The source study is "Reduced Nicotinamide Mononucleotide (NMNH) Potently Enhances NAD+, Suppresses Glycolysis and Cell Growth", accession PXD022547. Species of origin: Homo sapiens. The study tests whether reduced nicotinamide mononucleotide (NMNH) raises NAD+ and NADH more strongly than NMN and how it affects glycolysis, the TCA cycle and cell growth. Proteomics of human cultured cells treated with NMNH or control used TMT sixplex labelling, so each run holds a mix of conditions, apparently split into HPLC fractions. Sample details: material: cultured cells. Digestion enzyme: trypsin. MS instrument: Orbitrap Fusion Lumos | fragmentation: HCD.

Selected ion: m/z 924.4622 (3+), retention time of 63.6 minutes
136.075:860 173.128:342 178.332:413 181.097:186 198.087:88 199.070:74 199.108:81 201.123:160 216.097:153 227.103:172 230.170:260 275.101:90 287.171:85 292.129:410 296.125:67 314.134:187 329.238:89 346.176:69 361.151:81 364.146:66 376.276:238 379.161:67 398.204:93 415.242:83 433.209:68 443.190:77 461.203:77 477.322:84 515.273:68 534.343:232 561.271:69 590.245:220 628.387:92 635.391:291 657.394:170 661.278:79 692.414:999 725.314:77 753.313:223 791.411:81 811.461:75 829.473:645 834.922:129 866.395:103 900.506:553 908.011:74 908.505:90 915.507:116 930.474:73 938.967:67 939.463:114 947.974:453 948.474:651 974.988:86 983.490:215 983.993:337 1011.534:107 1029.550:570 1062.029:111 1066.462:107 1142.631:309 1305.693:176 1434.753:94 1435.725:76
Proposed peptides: {"SLYQSAGVAPESFEYIEAHGTGTK[+229.1629]": "high"}
Precursor mass error: -0.2 ppm | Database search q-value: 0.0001 | Protein: Fatty acid synthase (FASN, P49327) | Taxon: Homo sapiens | Order not shown by the fragments: S1-L2, Y3-V8, P10-E11
Fragment matches:
136.075 860 imm. Y
173.128 342 a2
178.332 413 unassigned
181.097 186 unassigned
198.087 88 internal-QS-H2O
199.070 74 unassigned
199.108 81 internal-PE-CO
201.123 160 b2
216.097 153 internal-QS
227.103 172 internal-PE
230.170 260 intact tag
275.101 90 unassigned
287.171 85 unassigned
292.129 410 internal-YQ
296.125 67 internal-PES-H2O
314.134 187 internal-PES
329.238 89 unassigned
346.176 69 b3-H2O
361.151 81 internal-YQS-H2O
364.146 66 unassigned
376.276 238 y1
379.161 67 internal-YQS
398.204 93 unassigned
415.242 83 y6^2+
433.209 68 unassigned
443.190 77 unassigned
461.203 77 internal-PESF
477.322 84 y2
515.273 68 y8^2+
534.343 232 y3
561.271 69 b5-H2O
590.245 220 internal-PESFE
628.387 92 unassigned
635.391 291 y4
657.394 170 unassigned
661.278 79 unassigned
692.414 999 y5
725.314 77 unassigned
753.313 223 internal-PESFEY
791.411 81 y12^2+
811.461 75 y6-H2O
829.473 645 y6
834.922 129 y13^2+
866.395 103 unassigned
900.506 553 y7
908.011 74 unassigned
908.505 90 unassigned
915.507 116 unassigned
930.474 73 unassigned
938.967 67 y15-H2O^2+
939.463 114 y15-NH3^2+
947.974 453 y15^2+
948.474 651 y15^2+ isotope
974.988 86 y16-NH3^2+
983.490 215 y16^2+
983.993 337 y16^2+ isotope
1011.534 107 y8-H2O
1029.550 570 y8
1062.029 111 unassigned
1066.462 107 unassigned
1142.631 309 y9
1305.693 176 y10
1434.753 94 y11
1435.725 76 unassigned